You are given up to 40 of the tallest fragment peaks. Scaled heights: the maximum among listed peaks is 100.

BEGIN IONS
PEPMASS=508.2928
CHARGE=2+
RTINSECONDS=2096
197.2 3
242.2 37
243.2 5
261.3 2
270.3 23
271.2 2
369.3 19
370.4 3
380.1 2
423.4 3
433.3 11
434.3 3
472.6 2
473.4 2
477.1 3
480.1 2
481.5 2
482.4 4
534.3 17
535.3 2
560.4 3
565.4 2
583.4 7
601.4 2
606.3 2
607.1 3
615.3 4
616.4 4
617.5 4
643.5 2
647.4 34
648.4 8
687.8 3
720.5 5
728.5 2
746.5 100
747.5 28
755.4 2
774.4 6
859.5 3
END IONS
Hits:
1) (cam)-VIVITGDNK, fairly confident, 85%
Modifications: carbamidomethylation on the N-terminus; Monoisotopic mass: 1014.5710 Da; Explained intensity: 82%; Protein: Calcium-transporting ATPase sarcoplasmic/endoplasmic reticulum type (SERCA, P22700); Position in protein: 621-629; Precursor neutral mass: 1014.571 Da; Residues whose order the peaks leave open: G6-D7, N8-K9
Peaks accounted for: 242.2 (a2), 261.3 (y2), 270.3 (b2), 369.3 (b3), 370.4 (b3 isotope), 433.3 (y4), 434.3 (y4 isotope), 482.4 (b4), 534.3 (y5), 535.3 (y5 isotope), 565.4 (b5-H2O), 583.4 (b5), 647.4 (y6), 648.4 (y6 isotope), 728.5 (y7-H2O), 746.5 (y7), 747.5 (y7 isotope), 859.5 (y8)

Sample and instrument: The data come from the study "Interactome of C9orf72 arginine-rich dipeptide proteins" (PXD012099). Sample origin: Drosophila melanogaster. The study identifies in vivo interaction partners of the toxic C9orf72 arginine-rich dipeptide repeat proteins (polyGR, polyPR) in adult Drosophila neurons. Tagged dipeptide proteins were expressed in adult neurons and purified by tandem affinity purification for LC-MS/MS, with polyGA as negative control and three independent replicates. Sample conditions: material: brain (adult neurons); genotype: elavGS-driven polyPR (90-100 repeats) with GSTAP tag; treatment: bait: polyPR; extract: tandem affinity purification (GSTAP). Proteins were subjected to digestion with trypsin. Instrument = LTQ Orbitrap Velos; fragmentation = CID. Fragment masses are of low resolution, good to about 0.5 m/z.